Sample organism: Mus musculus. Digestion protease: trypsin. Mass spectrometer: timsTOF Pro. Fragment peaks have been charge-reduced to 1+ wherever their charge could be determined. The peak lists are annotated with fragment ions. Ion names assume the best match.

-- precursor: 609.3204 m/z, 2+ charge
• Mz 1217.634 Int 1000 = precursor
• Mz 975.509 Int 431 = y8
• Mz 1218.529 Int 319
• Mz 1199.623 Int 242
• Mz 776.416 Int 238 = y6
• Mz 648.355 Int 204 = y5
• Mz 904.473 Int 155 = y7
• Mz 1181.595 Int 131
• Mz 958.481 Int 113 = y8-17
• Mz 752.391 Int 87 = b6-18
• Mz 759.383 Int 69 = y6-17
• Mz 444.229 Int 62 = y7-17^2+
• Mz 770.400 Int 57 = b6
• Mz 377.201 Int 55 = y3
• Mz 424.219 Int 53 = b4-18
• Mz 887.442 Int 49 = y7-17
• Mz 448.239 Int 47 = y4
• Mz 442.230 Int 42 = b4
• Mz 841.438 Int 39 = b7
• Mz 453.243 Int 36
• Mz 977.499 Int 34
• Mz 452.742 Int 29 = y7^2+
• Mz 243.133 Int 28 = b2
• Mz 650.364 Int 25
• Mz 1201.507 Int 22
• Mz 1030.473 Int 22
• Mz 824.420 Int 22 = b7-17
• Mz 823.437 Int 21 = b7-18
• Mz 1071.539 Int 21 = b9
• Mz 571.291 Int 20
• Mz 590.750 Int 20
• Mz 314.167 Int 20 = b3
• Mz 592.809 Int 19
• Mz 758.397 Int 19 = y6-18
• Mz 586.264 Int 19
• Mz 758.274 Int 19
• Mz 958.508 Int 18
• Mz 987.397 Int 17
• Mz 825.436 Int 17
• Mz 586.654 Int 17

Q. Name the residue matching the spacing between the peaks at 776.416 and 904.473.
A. That is a gap of 128.057, so it matches glutamine (Q) (residue mass 128.059).

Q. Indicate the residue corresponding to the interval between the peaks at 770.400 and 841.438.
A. With a residue mass of 71.037, alanine (A) matches the gap of 71.038.

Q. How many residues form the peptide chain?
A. It has 10 residues.

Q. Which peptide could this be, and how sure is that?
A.
#1 ELAQQK[Lactyl]ATEK 0.90